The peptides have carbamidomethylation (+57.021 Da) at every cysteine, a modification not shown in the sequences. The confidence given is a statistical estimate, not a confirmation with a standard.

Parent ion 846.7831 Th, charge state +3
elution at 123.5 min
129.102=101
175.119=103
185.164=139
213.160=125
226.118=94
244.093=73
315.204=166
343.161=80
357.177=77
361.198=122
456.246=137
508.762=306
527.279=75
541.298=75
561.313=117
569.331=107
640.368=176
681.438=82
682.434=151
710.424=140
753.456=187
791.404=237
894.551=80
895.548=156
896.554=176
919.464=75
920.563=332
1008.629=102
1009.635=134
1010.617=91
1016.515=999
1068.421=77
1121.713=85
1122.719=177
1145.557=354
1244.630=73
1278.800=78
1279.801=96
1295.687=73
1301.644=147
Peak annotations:
y1	175.12
a2	185.16
b2	213.16
internal-PQ	226.12
internal-DGA	244.09
internal-LDGA	357.18
y2	361.20
b5	456.25
y8(2+)	508.76
y4	561.31
b6	569.33
b7	640.37
b8	753.46
y6	791.40
y7	919.46
y8	1016.52
y9	1145.56
y10	1244.63
y11	1301.64
Ranking: {"VLDGAIALLDANAGVEPQTETVWR": "near certain, 99%"}
Modifications: none | Elemental formula: C112H180N30O37 | Monoisotopic mass: 2537.3126 Da | Matched intensity: 59% | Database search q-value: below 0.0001 | Order not fixed by the main ion series: V1-L2, D3-A5, L9-A13, T19-E20, T21-V22

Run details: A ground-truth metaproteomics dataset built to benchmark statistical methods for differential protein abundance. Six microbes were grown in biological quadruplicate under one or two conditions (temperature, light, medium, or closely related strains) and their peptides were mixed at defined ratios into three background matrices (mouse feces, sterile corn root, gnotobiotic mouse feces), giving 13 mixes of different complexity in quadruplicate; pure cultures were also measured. Digestion of the proteins employed trypsin. Fragment spectra were generated by HCD and measured on Orbitrap Exploris 480.